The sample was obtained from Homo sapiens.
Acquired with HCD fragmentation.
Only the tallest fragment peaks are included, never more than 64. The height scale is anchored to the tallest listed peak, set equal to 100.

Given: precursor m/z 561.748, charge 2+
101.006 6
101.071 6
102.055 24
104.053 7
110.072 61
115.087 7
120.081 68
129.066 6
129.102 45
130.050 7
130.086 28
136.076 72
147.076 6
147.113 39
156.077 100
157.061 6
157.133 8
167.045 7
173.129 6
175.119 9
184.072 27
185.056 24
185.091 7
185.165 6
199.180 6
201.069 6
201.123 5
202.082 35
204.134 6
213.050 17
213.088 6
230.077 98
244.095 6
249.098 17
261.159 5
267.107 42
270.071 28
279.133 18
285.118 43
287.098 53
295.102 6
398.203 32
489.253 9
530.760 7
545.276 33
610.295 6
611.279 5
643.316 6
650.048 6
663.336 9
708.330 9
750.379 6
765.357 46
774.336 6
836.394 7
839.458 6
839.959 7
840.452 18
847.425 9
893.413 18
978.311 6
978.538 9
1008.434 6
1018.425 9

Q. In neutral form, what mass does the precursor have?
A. 1121.481 Da, where the mass equals 2 times (m/z − 1.00728).

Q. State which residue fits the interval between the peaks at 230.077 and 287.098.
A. A residue mass of 57.021, that of glycine (G), matches the observed gap of 57.021.

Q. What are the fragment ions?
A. 156.077 -> y1 +H; 285.118 -> y2 +E; 398.203 -> y3 +L; 545.276 -> y4 +F; 708.330 -> y5 +Y; 765.357 -> y6 +G; 836.394 -> y7 +A; 893.413 -> y8 +G; 1008.434 -> y9 +N[+0.9840]; 230.077 -> b2 +NN[+0.9840]; 287.098 -> b3 +G; 267.107 -> y2-H2O; 213.050 -> b2-NH3; 270.071 -> b3-NH3; 202.082 -> a2; 101.071 -> int(GA-CO); 129.066 -> int(GA); 244.095 -> int(N[+0.9840]GA); 261.159 -> int(FL); 102.055 -> imm(E); 110.072 -> imm(H); 120.081 -> imm(F); 136.076 -> imm(Y)

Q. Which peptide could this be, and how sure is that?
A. NN[+0.9840]GAGYFLEH, 90% / N[+0.9840]NGAGYFLEH, 10%

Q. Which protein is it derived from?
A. Cytochrome b-c1 complex subunit 1, mitochondrial (UQCRC1, P31930), residues 86 to 95.

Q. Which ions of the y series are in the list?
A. y1, y2, y3, y4, y5, y6, y7, y8 and y9.

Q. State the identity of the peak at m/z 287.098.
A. What appears at m/z 287.098 is b3, namely the first 3 residues (NNG), charge 1+.